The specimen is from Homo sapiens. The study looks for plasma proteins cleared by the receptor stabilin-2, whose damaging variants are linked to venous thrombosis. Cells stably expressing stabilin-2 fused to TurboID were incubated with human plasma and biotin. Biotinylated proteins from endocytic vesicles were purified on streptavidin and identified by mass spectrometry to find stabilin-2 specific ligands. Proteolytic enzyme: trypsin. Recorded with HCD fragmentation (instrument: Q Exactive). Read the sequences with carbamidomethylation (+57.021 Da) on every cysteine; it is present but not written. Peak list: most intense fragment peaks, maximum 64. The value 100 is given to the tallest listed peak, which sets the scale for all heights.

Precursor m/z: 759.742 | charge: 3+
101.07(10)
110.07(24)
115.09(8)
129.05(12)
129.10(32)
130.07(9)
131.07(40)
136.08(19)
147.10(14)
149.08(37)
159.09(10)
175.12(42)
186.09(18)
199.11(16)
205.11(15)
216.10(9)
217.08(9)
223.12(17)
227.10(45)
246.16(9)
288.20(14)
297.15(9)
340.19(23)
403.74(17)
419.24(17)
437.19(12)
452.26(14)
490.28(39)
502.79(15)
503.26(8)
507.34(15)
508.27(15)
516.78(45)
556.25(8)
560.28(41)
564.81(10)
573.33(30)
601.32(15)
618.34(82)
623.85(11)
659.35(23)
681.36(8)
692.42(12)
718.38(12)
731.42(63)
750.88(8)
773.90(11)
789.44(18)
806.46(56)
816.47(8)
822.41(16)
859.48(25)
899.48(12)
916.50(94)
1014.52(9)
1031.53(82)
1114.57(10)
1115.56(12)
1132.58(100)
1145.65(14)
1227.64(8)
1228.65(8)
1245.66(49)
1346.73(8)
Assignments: y1 = 175.12, y2 = 288.20, y3 = 419.24, y4 = 490.28, y5 = 618.34, y6 = 731.42, y7 = 859.48, y8 = 916.50, y9 = 1031.53, y10 = 1132.58, y11 = 1245.66, b2 2+ = 129.10, b4 = 507.34, b6 = 692.42, b7 = 806.46, b7 2+ = 403.74, b8 2+ = 452.26, b9 2+ = 516.78, b10 = 1145.65, b10 2+ = 573.33, b11 2+ = 623.85, b12 2+ = 681.36, b14 2+ = 773.90, y5-NH3 = 601.32, y8-NH3 = 899.48, y10-H2O = 1114.57, y10-NH3 = 1115.56, y11-H2O = 1227.64, b7-NH3 = 789.44, b9-NH3 2+ = 508.27, b10-NH3 2+ = 564.81, int(NA) = 186.09, int(PE-CO) = 199.11, int(TD) = 217.08, int(PE) = 227.10, int(PEL) = 340.19, int(HNAN) = 437.19, Imm-Q = 101.07, Imm-H = 110.07, y11-H2O 13C = 1228.65
First choice: KKIHNANPELTDGQIQAMLR
Posterior probability: 99%
Mods: none
Chemical formula: C97H165N31O30S
Calculated mass: 2276.2059 Da
Intensity explained: 76%
Bond coverage: 16 of 19
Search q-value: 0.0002
From protein: Acetyl-CoA carboxylase 1 (ACACA, Q13085)
Location: 2230-2249
Species: Homo sapiens
Order not fixed by the main ion series: I3-H4, N5-A6